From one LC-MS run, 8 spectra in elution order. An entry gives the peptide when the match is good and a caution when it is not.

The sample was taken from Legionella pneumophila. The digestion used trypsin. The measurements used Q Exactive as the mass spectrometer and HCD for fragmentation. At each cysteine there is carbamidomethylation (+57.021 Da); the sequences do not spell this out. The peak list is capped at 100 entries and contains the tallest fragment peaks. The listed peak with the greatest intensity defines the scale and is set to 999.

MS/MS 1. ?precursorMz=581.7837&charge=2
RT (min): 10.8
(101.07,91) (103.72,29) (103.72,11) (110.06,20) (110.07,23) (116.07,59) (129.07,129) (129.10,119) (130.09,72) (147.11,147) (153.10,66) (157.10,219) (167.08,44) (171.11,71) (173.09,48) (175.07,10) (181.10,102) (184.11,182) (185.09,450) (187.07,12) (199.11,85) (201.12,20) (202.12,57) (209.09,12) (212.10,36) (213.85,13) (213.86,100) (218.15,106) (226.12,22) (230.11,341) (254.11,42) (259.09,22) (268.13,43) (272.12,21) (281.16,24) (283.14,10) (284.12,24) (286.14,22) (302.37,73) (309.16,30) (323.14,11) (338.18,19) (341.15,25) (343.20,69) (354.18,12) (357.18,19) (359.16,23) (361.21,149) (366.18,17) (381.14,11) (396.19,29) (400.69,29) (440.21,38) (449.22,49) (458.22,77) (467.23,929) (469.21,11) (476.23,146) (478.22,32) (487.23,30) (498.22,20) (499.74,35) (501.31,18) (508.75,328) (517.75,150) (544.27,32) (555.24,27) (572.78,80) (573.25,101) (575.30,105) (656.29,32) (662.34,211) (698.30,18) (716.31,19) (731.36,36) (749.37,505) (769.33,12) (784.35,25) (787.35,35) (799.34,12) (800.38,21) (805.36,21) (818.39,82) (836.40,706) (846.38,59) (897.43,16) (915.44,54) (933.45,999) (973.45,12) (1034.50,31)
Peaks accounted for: 147.11 [y1 +K], 218.15 [y2 +A], 361.21 [y3 +E(+14.02)], 476.23 [y4 +D], 575.30 [y5 +V], 662.34 [y6 +S], 749.37 [y7 +S], 836.40 [y8 +S], 933.45 [y9 +P], 467.23 [y9^2], 1034.50 [y10 +T], 517.75 [y10^2], 129.07 [b2 +GA], 230.11 [b3 +T], 129.10 [y1-H2O], 130.09 [y1-NH3], 201.12 [y2-NH3], 343.20 [y3-H2O], 458.22 [y4-H2O], 731.36 [y7-H2O], 366.18 [y7-H2O^2], 818.39 [y8-H2O], 915.44 [y9-H2O], 508.75 [y10-H2O^2], 544.27 [y11-H2O^2], 212.10 [b3-H2O], 309.16 [b4-H2O], 396.19 [b5-H2O], 784.35 [b9-H2O], 101.07 [a2], 202.12 [a3], 572.78 [precursor-H2O^2], 157.10 [internal PS-CO], 167.08 [internal PS-H2O], 171.11 [internal TP-CO], 173.09 [internal AT], 175.07 [internal SS], 181.10 [internal TP-H2O], 185.09 [internal PS], 199.11 [internal TP], 254.11 [internal PSS-H2O], 259.09 [internal DE(+14.02)], 268.13 [internal TPS-H2O], 272.12 [internal PSS], 286.14 [internal TPS], 357.18 [internal ATPS], 359.16 [internal PSSS], 573.25 [internal PSSSVD]
Proposed peptides:
#1 GATPSSSVDE(+14.02)AK	90%
Backbone bonds with an ion: 10 of 11; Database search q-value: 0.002; Observed mass: 1161.553 Da

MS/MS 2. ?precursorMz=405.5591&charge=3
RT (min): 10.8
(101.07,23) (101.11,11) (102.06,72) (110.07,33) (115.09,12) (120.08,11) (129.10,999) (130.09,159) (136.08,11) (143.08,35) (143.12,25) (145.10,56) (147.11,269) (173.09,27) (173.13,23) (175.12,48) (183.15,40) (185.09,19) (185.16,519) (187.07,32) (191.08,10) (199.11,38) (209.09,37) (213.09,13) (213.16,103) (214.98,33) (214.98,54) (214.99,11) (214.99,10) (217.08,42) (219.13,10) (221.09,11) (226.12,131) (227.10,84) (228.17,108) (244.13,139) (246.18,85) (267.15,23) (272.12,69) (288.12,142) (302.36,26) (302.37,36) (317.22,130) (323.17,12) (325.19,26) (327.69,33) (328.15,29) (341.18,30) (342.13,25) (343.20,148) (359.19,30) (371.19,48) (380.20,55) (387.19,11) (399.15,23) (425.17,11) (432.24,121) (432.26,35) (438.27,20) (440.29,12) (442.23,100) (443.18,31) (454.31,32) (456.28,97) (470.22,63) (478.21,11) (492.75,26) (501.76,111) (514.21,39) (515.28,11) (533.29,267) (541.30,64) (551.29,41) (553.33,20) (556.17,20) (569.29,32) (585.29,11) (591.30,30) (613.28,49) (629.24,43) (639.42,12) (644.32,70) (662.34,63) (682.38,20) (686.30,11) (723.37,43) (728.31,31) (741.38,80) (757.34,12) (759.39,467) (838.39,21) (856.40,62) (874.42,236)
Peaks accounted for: 147.11 [y1 +K], 246.18 [y2 +V], 317.22 [y3 +A], 432.24 [y4 +D], 533.29 [y5 +T], 267.15 [y5^2], 662.34 [y6 +Q(+0.98)], 759.39 [y7 +P], 380.20 [y7^2], 874.42 [y8 +D], 501.76 [y9^2 +K], 551.29 [y10^2 +V], 213.16 [b2 +LV], 456.28 [b4 +KD], 553.33 [b5 +P], 682.38 [b6 +Q(+0.98)], 129.10 [y1-H2O], 130.09 [y1-NH3], 228.17 [y2-H2O], 515.28 [y5-H2O], 644.32 [y6-H2O], 741.38 [y7-H2O], 371.19 [y7-H2O^2], 856.40 [y8-H2O], 492.75 [y9-H2O^2], 438.27 [b4-H2O], 185.16 [a2], 185.09 [internal DP-CO], 187.07 [internal DA], 199.11 [internal PQ(+0.98)-CO], 213.09 [internal DP], 217.08 [internal TD], 227.10 [internal PQ(+0.98)], 244.13 [internal KD], 288.12 [internal TDA], 328.15 [internal PQ(+0.98)T], 341.18 [internal KDP], 342.13 [internal DPQ(+0.98)], 343.20 [internal VKD], 387.19 [internal TDAV], 443.18 [internal DPQ(+0.98)T], 470.22 [internal KDPQ(+0.98)], 514.21 [internal PQ(+0.98)TDA], 613.28 [internal PQ(+0.98)TDAV], 101.11 [K immonium]
Proposed peptides:
#1 LVKDPQ(+0.98)TDAVK	99%
Backbone bonds with an ion: 10 of 10; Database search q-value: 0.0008; Observed mass: 1213.655 Da

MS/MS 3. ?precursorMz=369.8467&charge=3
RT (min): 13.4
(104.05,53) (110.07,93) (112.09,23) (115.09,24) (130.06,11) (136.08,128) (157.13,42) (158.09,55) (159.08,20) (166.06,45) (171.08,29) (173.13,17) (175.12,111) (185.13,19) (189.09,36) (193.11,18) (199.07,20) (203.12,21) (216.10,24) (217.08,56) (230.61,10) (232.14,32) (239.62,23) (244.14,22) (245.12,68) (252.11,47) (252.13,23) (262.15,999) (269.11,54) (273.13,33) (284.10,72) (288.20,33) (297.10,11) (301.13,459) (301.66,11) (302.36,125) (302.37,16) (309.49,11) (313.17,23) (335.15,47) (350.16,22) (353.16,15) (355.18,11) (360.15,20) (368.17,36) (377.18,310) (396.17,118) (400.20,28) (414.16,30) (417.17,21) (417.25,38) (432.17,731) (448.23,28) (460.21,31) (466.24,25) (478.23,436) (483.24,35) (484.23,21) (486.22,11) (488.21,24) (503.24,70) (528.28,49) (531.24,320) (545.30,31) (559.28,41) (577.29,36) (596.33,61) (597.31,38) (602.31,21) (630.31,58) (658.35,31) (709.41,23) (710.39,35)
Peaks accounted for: 175.12 [y1 +R], 262.15 [y2 +S], 377.18 [y3 +D], 478.23 [y4 +T], 239.62 [y4^2], 577.29 [y5 +V], 301.13 [b2 +YH], 432.17 [b3 +M], 531.24 [b4 +V], 630.31 [b5 +V], 158.09 [y1-NH3], 244.14 [y2-H2O], 245.12 [y2-NH3], 360.15 [y3-NH3], 460.21 [y4-H2O], 230.61 [y4-H2O^2], 559.28 [y5-H2O], 658.35 [y6-H2O], 414.16 [b3-H2O], 273.13 [a2], 503.24 [a4], 602.31 [a5], 189.09 [internal TD-CO], 199.07 [internal TD-H2O], 217.08 [internal TD], 269.11 [internal HM], 368.17 [internal HMV], 104.05 [M immonium], 110.07 [H immonium], 112.09 [R-NH3 immonium], 136.08 [Y immonium]
Proposed peptides:
#1 YHMVVTDSR	99%
Backbone bonds with an ion: 7 of 8; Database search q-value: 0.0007; Observed mass: 1106.518 Da; Specificity: one end was not made by the enzyme

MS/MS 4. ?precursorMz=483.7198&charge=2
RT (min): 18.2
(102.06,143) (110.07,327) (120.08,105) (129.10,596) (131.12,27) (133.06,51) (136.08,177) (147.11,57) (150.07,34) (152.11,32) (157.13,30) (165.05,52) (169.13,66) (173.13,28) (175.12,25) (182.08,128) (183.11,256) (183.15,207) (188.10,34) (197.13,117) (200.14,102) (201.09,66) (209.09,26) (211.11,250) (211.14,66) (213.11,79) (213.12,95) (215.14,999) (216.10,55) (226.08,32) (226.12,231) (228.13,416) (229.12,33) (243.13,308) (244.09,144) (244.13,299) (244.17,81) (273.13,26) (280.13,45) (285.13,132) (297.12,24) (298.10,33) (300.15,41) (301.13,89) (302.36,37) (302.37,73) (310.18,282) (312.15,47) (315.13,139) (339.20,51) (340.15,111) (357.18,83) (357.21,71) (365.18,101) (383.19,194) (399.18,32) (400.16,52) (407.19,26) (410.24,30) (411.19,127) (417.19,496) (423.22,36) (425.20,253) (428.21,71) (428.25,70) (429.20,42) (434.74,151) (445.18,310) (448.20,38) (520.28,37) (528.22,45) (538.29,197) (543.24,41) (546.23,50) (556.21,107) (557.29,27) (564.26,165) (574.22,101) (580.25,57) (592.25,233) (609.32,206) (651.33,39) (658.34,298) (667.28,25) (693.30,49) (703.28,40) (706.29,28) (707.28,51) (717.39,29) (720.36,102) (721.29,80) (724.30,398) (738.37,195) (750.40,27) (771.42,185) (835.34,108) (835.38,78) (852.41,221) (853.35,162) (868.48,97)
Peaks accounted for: 133.06 [y1 +N], 280.13 [y2 +F], 417.19 [y3 +H], 580.25 [y4 +Y], 667.28 [y5 +S], 724.30 [y6 +G], 853.35 [y7 +E], 243.13 [b2 +LE], 300.15 [b3 +G], 399.18 [y3-H2O], 400.16 [y3-NH3], 706.29 [y6-H2O], 707.28 [y6-NH3], 835.34 [y7-H2O], 215.14 [a2], 445.18 [internal GSYH], 448.20 [internal YHF], 102.06 [E immonium], 110.07 [H immonium], 120.08 [F immonium], 136.08 [Y immonium]
Proposed peptides:
#1 LEGSYHFN	99%
Backbone bonds with an ion: 7 of 7; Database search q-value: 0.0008; Observed mass: 965.425 Da; Specificity: one end was not made by the enzyme

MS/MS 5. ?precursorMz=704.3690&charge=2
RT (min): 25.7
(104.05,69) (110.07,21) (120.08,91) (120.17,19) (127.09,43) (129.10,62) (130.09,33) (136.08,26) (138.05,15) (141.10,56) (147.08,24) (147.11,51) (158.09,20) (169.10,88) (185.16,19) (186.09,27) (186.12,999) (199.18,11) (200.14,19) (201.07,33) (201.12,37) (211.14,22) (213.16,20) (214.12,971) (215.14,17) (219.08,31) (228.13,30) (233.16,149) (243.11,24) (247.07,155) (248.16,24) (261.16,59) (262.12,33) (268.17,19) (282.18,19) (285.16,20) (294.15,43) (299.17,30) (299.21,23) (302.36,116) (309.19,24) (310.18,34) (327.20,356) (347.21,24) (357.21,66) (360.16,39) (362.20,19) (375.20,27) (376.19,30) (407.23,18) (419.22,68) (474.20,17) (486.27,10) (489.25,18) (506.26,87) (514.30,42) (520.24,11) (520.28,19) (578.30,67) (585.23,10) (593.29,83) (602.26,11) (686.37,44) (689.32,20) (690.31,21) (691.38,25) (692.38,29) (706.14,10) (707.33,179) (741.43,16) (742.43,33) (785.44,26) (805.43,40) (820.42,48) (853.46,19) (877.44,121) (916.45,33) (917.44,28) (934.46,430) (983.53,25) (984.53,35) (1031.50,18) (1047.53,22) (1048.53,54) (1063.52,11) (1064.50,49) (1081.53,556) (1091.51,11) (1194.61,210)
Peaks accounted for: 147.11 [y1 +K], 248.16 [y2 +T], 362.20 [y3 +N], 419.22 [y4 +G], 506.26 [y5 +S], 593.29 [y6 +S], 707.33 [y7 +N], 820.42 [y8 +I], 877.44 [y9 +G], 934.46 [y10 +G], 1081.53 [y11 +F], 1194.61 [y12 +I], 214.12 [b2 +NV], 327.20 [b3 +I], 129.10 [y1-H2O], 130.09 [y1-NH3], 689.32 [y7-H2O], 690.31 [y7-NH3], 916.45 [y10-H2O], 917.44 [y10-NH3], 1063.52 [y11-H2O], 1064.50 [y11-NH3], 309.19 [b3-H2O], 310.18 [b3-NH3], 186.12 [a2], 299.21 [a3], 185.16 [internal VI-CO], 200.14 [internal IN-CO], 213.16 [internal VI], 228.13 [internal IN], 233.16 [internal IF-CO], 261.16 [internal IF], 262.12 [internal FGG], 285.16 [internal GIN], 375.20 [internal IFGG], 120.08 [F immonium]
Proposed peptides:
#1 NVIFGGINSSGNTK	99%
Backbone bonds with an ion: 12 of 13; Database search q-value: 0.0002; Observed mass: 1406.723 Da; Specificity: one end was not made by the enzyme

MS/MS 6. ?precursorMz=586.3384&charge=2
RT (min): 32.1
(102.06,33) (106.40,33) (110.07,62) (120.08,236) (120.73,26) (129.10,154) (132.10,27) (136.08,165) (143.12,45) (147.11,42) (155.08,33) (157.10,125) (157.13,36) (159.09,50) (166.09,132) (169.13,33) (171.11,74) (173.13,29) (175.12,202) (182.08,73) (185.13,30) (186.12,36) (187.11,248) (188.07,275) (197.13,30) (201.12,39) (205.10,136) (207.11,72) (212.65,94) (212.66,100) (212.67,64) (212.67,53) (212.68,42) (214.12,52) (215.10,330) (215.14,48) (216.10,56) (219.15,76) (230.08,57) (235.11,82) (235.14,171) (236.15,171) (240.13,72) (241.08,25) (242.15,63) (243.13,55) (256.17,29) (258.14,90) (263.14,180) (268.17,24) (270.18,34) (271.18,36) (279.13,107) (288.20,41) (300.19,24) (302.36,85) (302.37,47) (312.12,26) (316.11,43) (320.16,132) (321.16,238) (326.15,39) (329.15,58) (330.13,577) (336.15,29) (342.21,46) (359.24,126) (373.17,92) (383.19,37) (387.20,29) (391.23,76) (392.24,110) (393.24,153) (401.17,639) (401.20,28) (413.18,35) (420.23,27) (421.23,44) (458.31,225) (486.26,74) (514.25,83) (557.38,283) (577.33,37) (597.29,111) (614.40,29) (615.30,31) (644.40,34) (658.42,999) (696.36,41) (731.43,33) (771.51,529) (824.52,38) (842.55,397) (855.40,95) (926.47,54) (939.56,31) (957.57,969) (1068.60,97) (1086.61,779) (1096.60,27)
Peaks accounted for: 175.12 [y1 +R], 288.20 [y2 +L], 359.24 [y3 +A], 458.31 [y4 +V], 557.38 [y5 +V], 658.42 [y6 +T], 771.51 [y7 +L], 842.55 [y8 +A], 957.57 [y9 +D], 215.10 [b2 +AE(+14.02)], 330.13 [b3 +D], 401.17 [b4 +A], 514.25 [b5 +L], 615.30 [b6 +T], 271.18 [y2-NH3], 342.21 [y3-NH3], 939.56 [y9-H2O], 312.12 [b3-H2O], 597.29 [b6-H2O], 696.36 [b7-H2O], 187.11 [a2], 373.17 [a4], 486.26 [a5], 577.33 [precursor-H2O^2], 143.12 [internal VA-CO], 157.13 [internal AL-CO], 171.11 [internal VA], 173.13 [internal TV-CO], 185.13 [internal AL], 197.13 [internal LT-H2O], 201.12 [internal TV], 215.14 [internal LT], 270.18 [internal VVA], 300.19 [internal TVV], 401.20 [internal DALT]
Proposed peptides:
#1 AE(+14.02)DALTVVALR	65%
Observed mass: 1170.662 Da

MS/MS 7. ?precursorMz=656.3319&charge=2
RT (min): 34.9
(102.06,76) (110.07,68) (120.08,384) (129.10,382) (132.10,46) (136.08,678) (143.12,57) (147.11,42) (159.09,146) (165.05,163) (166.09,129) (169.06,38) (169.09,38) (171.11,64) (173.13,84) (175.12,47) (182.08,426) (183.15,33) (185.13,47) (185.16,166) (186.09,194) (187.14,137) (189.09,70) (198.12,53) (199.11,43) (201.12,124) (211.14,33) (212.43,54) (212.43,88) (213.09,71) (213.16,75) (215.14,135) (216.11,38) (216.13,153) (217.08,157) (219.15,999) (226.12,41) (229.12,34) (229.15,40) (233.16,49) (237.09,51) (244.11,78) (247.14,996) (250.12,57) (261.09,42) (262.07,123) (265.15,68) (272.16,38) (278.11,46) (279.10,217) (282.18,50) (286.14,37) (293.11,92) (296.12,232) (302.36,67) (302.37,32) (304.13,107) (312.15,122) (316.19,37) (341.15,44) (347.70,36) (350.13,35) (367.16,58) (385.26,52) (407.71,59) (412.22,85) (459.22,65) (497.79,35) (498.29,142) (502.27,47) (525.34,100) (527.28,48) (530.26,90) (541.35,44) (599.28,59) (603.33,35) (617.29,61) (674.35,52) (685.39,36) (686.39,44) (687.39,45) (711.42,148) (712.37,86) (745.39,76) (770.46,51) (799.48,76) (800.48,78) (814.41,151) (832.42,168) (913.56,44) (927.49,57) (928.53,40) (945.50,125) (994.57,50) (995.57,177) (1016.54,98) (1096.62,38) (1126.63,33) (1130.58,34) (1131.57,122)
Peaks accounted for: 182.08 [y1 +Y], 296.12 [y2 +N], 367.16 [y3 +A], 216.13 [b2 +SK], 527.28 [b5 +PDV], 674.35 [b6 +F], 745.39 [b7 +A], 832.42 [b8 +S], 945.50 [b9 +I], 1016.54 [b10 +A], 1130.58 [b11 +N], 278.11 [y2-H2O], 279.10 [y2-NH3], 350.13 [y3-NH3], 198.12 [b2-H2O], 199.11 [b2-NH3], 814.41 [b8-H2O], 407.71 [b8-H2O^2], 927.49 [b9-H2O], 272.16 [internal ASI], 312.15 [internal PDV], 459.22 [internal PDVF], 530.26 [internal PDVFA], 617.29 [internal PDVFAS], 120.08 [F immonium], 136.08 [Y immonium]
Proposed peptides:
#1 SKPDVFASIANY	99%
Backbone bonds with an ion: 8 of 11; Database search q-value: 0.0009; Observed mass: 1310.649 Da; Specificity: one end was not made by the enzyme

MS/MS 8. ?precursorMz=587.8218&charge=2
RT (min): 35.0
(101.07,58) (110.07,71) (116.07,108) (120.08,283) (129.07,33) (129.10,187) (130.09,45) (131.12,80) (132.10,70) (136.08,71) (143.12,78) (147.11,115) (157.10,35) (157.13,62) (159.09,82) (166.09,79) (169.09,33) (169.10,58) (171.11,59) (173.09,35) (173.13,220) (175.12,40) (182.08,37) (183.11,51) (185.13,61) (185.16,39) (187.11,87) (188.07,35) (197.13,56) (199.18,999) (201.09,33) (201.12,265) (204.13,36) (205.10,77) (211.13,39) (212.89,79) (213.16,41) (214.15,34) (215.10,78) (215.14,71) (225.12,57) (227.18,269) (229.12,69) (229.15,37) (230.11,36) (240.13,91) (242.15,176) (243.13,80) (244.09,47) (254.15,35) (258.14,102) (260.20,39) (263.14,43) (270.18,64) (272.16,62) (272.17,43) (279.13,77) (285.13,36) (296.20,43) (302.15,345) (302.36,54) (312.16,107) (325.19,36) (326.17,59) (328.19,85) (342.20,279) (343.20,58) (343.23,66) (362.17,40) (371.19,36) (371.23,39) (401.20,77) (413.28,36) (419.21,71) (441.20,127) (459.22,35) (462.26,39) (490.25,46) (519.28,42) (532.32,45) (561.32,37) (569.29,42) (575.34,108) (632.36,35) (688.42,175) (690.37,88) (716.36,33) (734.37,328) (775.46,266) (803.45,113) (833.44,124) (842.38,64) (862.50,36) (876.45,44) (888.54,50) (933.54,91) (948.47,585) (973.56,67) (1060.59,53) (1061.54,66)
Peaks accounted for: 147.11 [y1 +K], 419.21 [y3 +EE(+14.02)], 490.25 [y4 +A], 734.37 [y6 +FP], 833.44 [y7 +V], 948.47 [y8 +D], 1061.54 [y9 +I], 227.18 [b2 +II], 342.20 [b3 +D], 129.10 [y1-H2O], 130.09 [y1-NH3], 272.16 [y2-H2O], 401.20 [y3-H2O], 569.29 [y5-H2O], 716.36 [y6-H2O], 199.18 [a2], 328.19 [internal IDV], 362.17 [internal DVF], 441.20 [internal PAEE(+14.02)], 459.22 [internal DVFP], 120.08 [F immonium]
Proposed peptides:
#1 IIDVFPAEE(+14.02)K	45%
#2 IIDVFPAE(+14.02)EK	45%
Observed mass: 1173.629 Da